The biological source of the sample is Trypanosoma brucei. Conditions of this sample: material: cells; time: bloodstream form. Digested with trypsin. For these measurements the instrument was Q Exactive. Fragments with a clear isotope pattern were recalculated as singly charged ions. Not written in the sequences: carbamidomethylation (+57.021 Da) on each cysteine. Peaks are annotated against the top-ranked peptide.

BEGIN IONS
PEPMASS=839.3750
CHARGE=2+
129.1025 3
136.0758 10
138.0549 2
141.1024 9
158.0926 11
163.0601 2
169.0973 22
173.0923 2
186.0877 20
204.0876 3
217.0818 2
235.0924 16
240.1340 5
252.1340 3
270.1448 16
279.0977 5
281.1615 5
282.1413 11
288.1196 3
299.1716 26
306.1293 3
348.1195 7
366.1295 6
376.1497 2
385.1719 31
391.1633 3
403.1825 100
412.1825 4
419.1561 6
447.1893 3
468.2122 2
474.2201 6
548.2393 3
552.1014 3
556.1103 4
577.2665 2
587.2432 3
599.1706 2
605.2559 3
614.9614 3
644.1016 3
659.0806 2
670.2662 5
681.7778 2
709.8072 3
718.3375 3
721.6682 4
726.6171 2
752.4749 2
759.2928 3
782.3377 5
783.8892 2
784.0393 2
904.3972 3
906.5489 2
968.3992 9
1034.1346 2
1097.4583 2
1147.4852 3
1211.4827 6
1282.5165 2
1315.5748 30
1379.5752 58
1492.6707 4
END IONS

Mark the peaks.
{"y4": 468.2122, "y7 +GEQ": 782.3377, "y9 +GE": 968.3992, "y11 +NE": 1211.4827, "y12 +A": 1282.5165, "y13 +P": 1379.5752, "y14 +L": 1492.6707, "b2 +NA": 186.0877, "b3 +L": 299.1716, "y1-H2O": 129.1025, "y7-CH4SO": 718.3375, "y8-H2O 2+": 447.1893, "y9-CH4SO": 904.3972, "y11-CH4SO": 1147.4852, "y13-CH4SO": 1315.5748, "y13-NH3 2+": 681.7778, "b3-H2O": 281.1615, "b3-NH3": 282.1413, "a2": 158.0926, "int PANE": 412.1825}

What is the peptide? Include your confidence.
NALPANEGEGEQSSM[Oxidation]K
ID confidence: 0.99

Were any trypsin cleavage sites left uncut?
None.

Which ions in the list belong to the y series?
y4, y7, y9, y11, y12, y13 and y14.

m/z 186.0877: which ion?
The peak at m/z 186.0877 belongs to b2, i.e. the first 2 residues (NA), charge 1+.

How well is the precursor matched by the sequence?
Against the calculated m/z of 839.3729, the error is +2.5 ppm.